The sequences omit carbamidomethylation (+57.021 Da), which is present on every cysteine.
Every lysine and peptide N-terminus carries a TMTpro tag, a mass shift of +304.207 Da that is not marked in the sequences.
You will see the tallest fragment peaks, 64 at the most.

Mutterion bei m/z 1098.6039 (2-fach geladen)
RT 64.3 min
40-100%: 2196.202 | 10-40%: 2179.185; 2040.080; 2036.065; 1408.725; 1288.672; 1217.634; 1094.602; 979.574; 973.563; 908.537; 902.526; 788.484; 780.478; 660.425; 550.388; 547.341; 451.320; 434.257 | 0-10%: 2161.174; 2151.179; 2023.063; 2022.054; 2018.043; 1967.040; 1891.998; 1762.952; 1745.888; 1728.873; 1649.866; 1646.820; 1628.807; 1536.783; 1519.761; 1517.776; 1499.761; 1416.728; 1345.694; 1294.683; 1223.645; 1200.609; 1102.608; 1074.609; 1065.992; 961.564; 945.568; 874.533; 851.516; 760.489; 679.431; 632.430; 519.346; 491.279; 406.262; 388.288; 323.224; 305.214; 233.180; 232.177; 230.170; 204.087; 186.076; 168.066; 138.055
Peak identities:
y1+: 451.320
y2+: 550.388
y3+: 679.431
y4+: 780.478
y5+: 851.516
y6+: 908.537
y7+: 979.574
y8+: 1094.602
y9+: 1223.645
y10+: 1294.683
y11+: 1408.725
y12+: 1536.783
y13+: 1649.866
y14+: 1762.952
b1+: 434.257
b2+: 547.341
b3+: 660.425
b4+: 788.484
b5+: 902.526
b6+: 973.563
b7+: 1102.608
b8+: 1217.634
b9+: 1288.672
b10+: 1345.694
b11+: 1416.728
b12+: 1517.776
b13+: 1646.820
b14+: 1745.888
y7-H2O+: 961.564
y12-NH3+: 1519.761
b8-NH3+: 1200.609
b12-H2O+: 1499.761
b13-H2O+: 1628.807
b14-NH3+: 1728.873
a1+: 406.262
a2+: 519.346
a3+: 632.430
a4+: 760.489
a5+: 874.533
a6+: 945.568
a7+: 1074.609
precursor+: 2196.202
whole tag: 305.214
Putative peptide: ELIQNAEDAGATEVK
Posterior probability: 99%
Lower-ranked matches: none
PTMs: only the fixed ones
Theoretical neutral mass: 2195.1931 Da
Precursor error: +0.1 ppm
Matched intensity: 81%
Backbone bonds with an ion: 14 of 14
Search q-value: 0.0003
Observed mass: 2195.193 Da

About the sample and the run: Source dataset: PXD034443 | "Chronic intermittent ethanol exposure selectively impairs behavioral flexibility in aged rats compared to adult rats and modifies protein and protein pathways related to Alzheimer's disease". The biological material was derived from Rattus norvegicus. Sample conditions: material: hippocampus; time: young adult (8 weeks old at start); tmt mix: ethanol gavage and water gavage rats; fraction: 15. Protease: trypsin. Acquisition instrument: Q Exactive HF.